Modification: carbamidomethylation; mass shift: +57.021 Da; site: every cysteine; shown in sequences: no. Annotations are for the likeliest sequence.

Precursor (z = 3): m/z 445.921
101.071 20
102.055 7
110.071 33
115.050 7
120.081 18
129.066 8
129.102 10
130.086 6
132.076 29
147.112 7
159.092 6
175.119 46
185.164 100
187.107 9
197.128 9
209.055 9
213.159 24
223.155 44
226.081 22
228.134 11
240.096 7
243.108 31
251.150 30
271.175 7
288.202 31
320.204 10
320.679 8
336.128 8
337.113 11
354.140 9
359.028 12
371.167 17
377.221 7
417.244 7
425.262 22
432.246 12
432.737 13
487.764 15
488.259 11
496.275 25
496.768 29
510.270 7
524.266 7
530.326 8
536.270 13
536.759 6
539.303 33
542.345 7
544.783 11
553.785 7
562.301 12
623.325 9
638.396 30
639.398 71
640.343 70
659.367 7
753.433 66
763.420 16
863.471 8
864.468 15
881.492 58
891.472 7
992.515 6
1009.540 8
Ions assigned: y(1) (175.12); y(2) (288.20); y(3) (425.26); y(4) (539.30); y(5)++ (320.68); y(6) (753.43); y(6)++ (377.22); y(7) (881.49); y(9)++ (562.30); b(2) (213.16); y(2)-NH3 (271.18); y(5)-NH3 (623.33); y(7)-NH3 (864.47); y(7)-H2O++ (432.25); y(7)-NH3++ (432.74); y(8)-NH3 (992.52); y(8)-H2O++ (496.28); y(8)-NH3++ (496.77); y(9)-NH3++ (553.79); a(2) (185.16); int. HI-CO (223.16); int. LN (228.13); int. NQ (243.11); int. HI (251.15); int. NQQ (371.17); imm Q (101.07); imm H (110.07)
Best candidate: VLNQQLTNHIR
Confidence: high
PTMs: none; Elemental formula: C57H98N20O17; Intensity explained: 58%; Bonds covered: 8 of 10; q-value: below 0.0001; Precursor neutral mass: 1334.741 Da; Order not shown by the fragments: V1-L2, N3-Q4

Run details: In terms of species, the sample is from Mus musculus. Sample details: genotype: wild type. enzyme=trypsin. MS/MS on Q Exactive Plus, fragmentation by HCD.